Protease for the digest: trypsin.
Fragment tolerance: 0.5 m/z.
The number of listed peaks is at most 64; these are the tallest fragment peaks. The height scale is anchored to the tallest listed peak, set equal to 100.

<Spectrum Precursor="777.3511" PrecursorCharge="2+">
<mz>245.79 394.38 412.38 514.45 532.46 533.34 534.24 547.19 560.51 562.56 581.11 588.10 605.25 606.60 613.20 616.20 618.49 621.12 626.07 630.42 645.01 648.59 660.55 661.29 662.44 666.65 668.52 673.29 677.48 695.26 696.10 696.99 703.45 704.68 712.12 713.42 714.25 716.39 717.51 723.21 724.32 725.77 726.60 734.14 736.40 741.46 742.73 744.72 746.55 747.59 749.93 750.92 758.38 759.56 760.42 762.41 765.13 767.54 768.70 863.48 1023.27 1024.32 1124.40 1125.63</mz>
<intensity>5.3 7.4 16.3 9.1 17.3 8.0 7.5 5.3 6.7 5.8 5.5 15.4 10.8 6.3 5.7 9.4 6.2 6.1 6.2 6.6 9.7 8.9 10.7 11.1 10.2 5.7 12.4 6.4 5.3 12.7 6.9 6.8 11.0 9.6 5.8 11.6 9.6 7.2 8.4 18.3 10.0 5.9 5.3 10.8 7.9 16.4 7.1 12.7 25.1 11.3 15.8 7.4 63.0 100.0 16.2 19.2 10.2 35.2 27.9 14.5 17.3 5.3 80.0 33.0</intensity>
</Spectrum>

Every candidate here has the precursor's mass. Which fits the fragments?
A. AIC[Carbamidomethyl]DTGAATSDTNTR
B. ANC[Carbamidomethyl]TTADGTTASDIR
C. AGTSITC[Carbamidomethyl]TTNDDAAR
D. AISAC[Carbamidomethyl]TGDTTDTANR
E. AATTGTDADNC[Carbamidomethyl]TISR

The peptide is AGTSITC[Carbamidomethyl]TTNDDAAR (C). b and y ions matched to peaks: 5 for A, 4 for B, 11 for C, 4 for D and 4 for E.

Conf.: 0.99
Ions assigned: 1124.40: y10; 762.41: y7; 1023.27: y9; 412.38: b5-18; 863.48: y8; 713.42: y13^2+; 661.29: y6; 673.29: b7-18; 1024.32: y9 isotope; 547.19: y5